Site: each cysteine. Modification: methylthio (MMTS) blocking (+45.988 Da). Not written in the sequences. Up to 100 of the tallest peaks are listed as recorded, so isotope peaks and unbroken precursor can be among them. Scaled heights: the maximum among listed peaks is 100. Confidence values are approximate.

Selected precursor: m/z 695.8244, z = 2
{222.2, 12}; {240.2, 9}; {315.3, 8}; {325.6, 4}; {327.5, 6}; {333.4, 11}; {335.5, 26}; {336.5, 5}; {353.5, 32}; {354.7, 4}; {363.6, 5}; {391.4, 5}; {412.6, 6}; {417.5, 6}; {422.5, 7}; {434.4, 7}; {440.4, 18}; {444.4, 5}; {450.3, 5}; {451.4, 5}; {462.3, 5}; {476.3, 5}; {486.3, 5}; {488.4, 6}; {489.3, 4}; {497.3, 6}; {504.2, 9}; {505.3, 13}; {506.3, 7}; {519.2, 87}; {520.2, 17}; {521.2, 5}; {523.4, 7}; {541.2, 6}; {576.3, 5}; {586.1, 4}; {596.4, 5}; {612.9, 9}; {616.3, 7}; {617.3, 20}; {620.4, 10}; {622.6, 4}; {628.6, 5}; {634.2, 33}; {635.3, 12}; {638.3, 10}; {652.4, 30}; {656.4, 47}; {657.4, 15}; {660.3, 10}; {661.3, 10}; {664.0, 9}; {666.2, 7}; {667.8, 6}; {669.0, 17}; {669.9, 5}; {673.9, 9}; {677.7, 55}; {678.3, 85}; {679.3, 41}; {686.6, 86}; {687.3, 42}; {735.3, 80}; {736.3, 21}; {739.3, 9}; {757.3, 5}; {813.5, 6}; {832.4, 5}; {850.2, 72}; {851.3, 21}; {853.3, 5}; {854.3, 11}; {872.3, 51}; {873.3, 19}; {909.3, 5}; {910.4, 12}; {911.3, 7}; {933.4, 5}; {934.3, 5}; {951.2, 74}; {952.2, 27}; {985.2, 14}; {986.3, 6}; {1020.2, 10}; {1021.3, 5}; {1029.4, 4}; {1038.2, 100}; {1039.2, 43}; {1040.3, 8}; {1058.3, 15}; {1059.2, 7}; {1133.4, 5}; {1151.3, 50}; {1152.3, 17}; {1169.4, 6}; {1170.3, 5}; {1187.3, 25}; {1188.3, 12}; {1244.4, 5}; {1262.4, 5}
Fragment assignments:
m/z 462.3: y4
m/z 519.2: y5
m/z 634.2: y6
m/z 735.3: y7
m/z 850.2: y8
m/z 951.2: y9
m/z 476.3: y9(2+)
m/z 1038.2: y10
m/z 1151.3: y11
m/z 576.3: y11(2+)
m/z 240.2: b2
m/z 440.4: b4
m/z 541.2: b5
m/z 656.4: b6
m/z 757.3: b7
m/z 872.3: b8
m/z 1058.3: b10
m/z 1187.3: b11
m/z 1244.4: b12
m/z 616.3: y6-18
m/z 832.4: y8-18
m/z 933.4: y9-18
m/z 1133.4: y11-18
m/z 222.2: b2-18
m/z 523.4: b5-18
m/z 638.3: b6-18
m/z 739.3: b7-18
m/z 854.3: b8-18
m/z 1169.4: b11-18
m/z 686.6: p-18(2+)
m/z 520.2: y5 M+1
m/z 635.3: y6 M+1
m/z 657.4: b6 M+1
m/z 736.3: y7 M+1
m/z 851.3: y8 M+1
m/z 873.3: b8 M+1
m/z 952.2: y9 M+1
m/z 1039.2: y10 M+1
m/z 1059.2: b10 M+1
m/z 1152.3: y11 M+1
m/z 1188.3: b11 M+1
First choice: (-17.03)-QKLSTDTDGEEGK (probable, 90%)
Mods: cyclisation to pyroglutamate on the N-terminus
Molecular formula: C56H91N15O26
Theoretical neutral mass: 1389.6260 Da
Bond coverage: 11 of 12
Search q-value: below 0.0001
Neutral mass: 1389.634 Da

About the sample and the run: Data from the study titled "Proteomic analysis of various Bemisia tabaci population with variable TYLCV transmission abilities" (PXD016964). This sample is of Bemisia tabaci origin. The sample: material: whole adult insects; medium: cotton seedlings. Enzymatic digestion was performed using trypsin. Spectra were acquired on LTQ Orbitrap Velos. Fragment m/z values are accurate only to about 0.5.